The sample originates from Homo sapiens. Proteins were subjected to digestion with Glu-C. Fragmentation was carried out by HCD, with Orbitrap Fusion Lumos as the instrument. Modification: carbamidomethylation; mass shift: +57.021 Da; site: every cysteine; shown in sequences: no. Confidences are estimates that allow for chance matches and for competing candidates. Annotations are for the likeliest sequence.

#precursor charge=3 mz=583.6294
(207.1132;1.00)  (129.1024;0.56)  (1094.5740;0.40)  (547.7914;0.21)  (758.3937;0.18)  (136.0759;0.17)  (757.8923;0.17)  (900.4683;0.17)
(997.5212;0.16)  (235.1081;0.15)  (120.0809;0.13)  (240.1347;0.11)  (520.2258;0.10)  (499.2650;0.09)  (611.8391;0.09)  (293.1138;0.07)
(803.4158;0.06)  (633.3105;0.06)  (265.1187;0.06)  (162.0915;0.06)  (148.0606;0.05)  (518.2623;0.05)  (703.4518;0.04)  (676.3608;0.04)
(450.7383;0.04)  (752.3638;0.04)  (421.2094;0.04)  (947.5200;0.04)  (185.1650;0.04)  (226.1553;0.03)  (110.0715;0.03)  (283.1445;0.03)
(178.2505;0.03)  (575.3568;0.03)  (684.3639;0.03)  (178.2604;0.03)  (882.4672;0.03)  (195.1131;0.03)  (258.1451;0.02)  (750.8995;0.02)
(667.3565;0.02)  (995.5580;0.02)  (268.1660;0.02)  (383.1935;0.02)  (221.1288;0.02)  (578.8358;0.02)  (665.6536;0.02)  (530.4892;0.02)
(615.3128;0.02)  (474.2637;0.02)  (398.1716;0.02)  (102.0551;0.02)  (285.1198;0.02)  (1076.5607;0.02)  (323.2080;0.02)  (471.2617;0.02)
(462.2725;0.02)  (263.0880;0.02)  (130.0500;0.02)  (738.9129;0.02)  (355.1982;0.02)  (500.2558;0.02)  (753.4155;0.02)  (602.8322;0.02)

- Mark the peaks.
  y1 (148.06); y2 (263.09); y4 (520.23); y5 (633.31); y7 (803.42); y8 (900.47); y8^2 (450.74); y9 (997.52); y9^2 (499.27); y10 (1094.57); y10^2 (547.79); y11^2 (611.84); y12^2 (676.36); y13^2 (757.89); b2 (235.11); b3 (398.17); b6 (752.36); y1-18 (130.05); y10-18 (1076.56); y11-18^2 (602.83); y12-18^2 (667.36); a2 (207.11); internal PP (195.11); internal KP (226.16); internal EK-18 (240.13); internal EK (258.15); internal YE-28 (265.12); internal PGL (268.17); internal YE (293.11); internal KPP (323.21); internal EKP (355.20); internal YEK (421.21); internal PPPGL (462.27); internal YEKP (518.26); internal PPPGLI (575.36); imm. E (102.06); imm. F (120.08); imm. Y (136.08); y13^2 13C (758.39)

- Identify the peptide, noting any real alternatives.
  SFYEKPPPGLIKEDE
Assignment confidence: 99%
Could also be: nothing close

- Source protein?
  Retinitis pigmentosa 9 protein (RP9, Q8TA86), residues 50 to 64.

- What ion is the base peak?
  The signal at m/z 207.1132 corresponds to a2, namely the first 2 residues (SF), charge 1+, minus CO.

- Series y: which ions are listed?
  y1, y2, y4, y5, y7, y8, y9, y10, y11, y12 and y13.